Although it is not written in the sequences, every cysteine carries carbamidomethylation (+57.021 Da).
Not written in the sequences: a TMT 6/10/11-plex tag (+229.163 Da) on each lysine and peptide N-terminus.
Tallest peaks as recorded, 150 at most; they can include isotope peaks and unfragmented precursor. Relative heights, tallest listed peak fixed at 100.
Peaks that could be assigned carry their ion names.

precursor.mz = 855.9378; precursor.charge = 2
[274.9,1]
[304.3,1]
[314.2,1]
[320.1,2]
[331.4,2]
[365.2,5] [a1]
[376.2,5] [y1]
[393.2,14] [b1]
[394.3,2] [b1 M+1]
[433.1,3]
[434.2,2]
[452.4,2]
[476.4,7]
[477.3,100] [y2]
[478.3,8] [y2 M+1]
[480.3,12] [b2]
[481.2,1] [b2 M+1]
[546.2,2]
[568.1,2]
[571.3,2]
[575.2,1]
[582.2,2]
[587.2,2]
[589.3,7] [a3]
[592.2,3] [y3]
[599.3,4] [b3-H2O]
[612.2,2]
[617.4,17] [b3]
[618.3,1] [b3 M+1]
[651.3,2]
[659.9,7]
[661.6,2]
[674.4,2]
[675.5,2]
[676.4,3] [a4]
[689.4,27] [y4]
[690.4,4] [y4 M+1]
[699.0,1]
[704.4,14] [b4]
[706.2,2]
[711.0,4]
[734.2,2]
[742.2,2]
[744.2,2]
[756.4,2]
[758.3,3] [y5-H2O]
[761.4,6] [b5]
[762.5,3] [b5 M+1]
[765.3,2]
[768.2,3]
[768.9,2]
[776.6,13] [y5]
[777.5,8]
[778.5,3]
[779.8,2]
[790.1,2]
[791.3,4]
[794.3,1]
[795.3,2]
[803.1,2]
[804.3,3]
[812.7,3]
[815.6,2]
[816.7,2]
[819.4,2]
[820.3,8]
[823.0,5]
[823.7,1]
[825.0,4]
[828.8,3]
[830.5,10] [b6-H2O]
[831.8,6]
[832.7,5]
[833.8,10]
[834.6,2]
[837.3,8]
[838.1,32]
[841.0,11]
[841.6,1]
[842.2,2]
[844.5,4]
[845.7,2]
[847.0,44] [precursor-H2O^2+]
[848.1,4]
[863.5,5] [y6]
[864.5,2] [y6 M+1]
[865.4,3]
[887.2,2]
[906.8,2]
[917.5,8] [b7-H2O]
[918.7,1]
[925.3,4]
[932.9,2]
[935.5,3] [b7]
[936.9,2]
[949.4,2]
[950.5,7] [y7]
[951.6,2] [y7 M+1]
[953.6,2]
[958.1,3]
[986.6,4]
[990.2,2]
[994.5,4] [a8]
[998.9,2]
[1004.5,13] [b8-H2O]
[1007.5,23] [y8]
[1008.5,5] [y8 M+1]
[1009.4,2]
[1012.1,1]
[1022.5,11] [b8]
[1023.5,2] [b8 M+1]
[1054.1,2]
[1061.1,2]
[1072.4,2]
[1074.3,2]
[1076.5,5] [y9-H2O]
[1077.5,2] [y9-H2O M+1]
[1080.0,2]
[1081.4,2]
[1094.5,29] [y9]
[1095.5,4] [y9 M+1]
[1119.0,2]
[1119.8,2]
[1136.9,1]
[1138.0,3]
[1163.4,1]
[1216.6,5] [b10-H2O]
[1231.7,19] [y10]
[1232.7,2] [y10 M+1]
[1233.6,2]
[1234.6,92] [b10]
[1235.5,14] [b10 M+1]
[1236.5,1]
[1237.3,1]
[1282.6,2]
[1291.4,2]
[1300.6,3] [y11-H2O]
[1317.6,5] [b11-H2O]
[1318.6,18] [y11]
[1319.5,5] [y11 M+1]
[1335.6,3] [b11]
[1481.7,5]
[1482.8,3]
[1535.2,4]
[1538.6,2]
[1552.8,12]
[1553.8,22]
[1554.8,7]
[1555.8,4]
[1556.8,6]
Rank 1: YSHSGSSSPDTK [99%]
Elemental formula: C67[13C]8H117N17[15N]2O26
Monoisotopic mass: 1709.8626 Da
Precursor error: -0.9 ppm
Cleavages seen: 11 of 11
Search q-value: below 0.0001
Source protein: Serine/arginine repetitive matrix protein 2 (SRRM2, Q9UQ35)
Protein's organism: Homo sapiens
Residues whose order the peaks leave open: none

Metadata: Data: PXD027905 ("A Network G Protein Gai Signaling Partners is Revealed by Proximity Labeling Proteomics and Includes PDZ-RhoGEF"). Sample origin: Homo sapiens. Cleavage enzyme: trypsin. Spectra from Orbitrap Fusion, fragmentation method CID. Fragment tolerance: 0.5 m/z.